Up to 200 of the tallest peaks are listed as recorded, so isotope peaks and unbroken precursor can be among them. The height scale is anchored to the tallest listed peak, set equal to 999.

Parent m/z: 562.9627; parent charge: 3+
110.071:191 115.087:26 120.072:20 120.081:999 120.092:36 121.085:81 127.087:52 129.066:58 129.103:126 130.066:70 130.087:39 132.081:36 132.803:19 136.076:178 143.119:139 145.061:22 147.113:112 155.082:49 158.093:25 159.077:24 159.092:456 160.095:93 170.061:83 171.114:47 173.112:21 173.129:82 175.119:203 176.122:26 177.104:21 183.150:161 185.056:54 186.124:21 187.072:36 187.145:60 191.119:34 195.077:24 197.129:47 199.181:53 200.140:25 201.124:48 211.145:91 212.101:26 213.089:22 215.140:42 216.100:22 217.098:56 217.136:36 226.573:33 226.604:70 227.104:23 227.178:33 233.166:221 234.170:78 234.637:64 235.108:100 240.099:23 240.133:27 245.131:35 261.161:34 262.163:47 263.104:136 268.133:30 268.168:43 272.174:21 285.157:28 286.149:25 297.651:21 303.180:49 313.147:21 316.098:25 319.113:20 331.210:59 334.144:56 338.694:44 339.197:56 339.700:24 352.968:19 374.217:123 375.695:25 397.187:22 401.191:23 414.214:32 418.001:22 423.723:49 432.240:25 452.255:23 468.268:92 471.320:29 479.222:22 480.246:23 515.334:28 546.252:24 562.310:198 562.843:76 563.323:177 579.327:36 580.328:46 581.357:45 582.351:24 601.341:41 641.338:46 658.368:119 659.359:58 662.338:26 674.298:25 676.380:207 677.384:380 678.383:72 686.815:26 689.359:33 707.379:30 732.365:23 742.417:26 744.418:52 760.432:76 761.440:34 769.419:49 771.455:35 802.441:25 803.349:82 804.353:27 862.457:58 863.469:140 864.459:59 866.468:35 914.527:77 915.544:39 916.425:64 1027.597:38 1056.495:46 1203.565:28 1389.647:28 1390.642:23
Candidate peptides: {"YIHMEEILGNIAGAR": 0.99}
Modifications: none
Elemental formula: C74H119N21O22S
Cleavages seen: 9 of 14
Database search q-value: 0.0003
Measured neutral mass: 1685.866 Da
Fragment ions: 110.07 immonium H; 136.08 immonium Y; 158.09 y1-17; 175.12 y1; 176.12 y1 13C; 286.15 y3-17; 303.18 y3; 374.22 y4; 414.21 b3; 601.34 y6; 641.34 y7-17; 658.37 y7; 674.30 b5; 771.46 y8; 803.35 b6; 804.35 b6 13C; 916.43 b7

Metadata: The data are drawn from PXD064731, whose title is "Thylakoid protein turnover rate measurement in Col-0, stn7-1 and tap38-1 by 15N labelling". Derived from Arabidopsis thaliana. Proteolysis was carried out with trypsin. For these measurements the instrument was Orbitrap Exploris 240 and fragmentation was done by HCD.